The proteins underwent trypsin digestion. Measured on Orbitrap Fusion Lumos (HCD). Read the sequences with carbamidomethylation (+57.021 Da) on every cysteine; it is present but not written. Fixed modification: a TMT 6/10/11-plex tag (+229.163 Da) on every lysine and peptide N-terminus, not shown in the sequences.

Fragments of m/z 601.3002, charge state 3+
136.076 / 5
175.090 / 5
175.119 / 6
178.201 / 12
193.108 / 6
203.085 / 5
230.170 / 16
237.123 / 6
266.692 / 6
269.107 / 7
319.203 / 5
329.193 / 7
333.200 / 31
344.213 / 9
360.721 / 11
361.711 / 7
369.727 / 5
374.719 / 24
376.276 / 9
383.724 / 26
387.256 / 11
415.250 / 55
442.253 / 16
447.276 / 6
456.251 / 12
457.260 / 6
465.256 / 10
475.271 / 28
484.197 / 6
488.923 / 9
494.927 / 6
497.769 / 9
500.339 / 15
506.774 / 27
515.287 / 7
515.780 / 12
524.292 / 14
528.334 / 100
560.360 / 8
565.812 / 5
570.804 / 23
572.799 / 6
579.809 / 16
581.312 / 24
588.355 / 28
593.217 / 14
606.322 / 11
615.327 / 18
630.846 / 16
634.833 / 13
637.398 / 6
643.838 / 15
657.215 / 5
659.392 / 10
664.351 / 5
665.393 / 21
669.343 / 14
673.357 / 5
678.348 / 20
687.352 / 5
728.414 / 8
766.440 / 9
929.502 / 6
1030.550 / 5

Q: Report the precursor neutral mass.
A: Subtract 1.00728 from the m/z and multiply the result by 3: 1800.879 Da.

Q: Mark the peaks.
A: 344.213 -> b1; 415.250 -> b2; 528.334 -> b3; 665.393 -> b4; 333.200 -> b4^2; 766.440 -> b5; 383.724 -> b5^2; 929.502 -> b6; 465.256 -> b6^2; 1030.550 -> b7; 515.780 -> b7^2; 579.809 -> b8^2; 615.327 -> b9^2; 643.838 -> b10^2; 687.352 -> b11^2; 374.719 -> b5-18^2; 456.251 -> b6-18^2; 506.774 -> b7-18^2; 570.804 -> b8-18^2; 606.322 -> b9-18^2; 634.833 -> b10-18^2; 678.348 -> b11-18^2; 387.256 -> a2; 500.339 -> a3; 637.398 -> a4; 175.090 -> int(MA-28); 203.085 -> int(MA); 269.107 -> int(HM); 136.076 -> immonium Y; 230.170 -> whole tag

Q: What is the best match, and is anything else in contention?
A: NAIHTYTQAGSHMAA
Estimated confidence: 99%
Not ruled out: -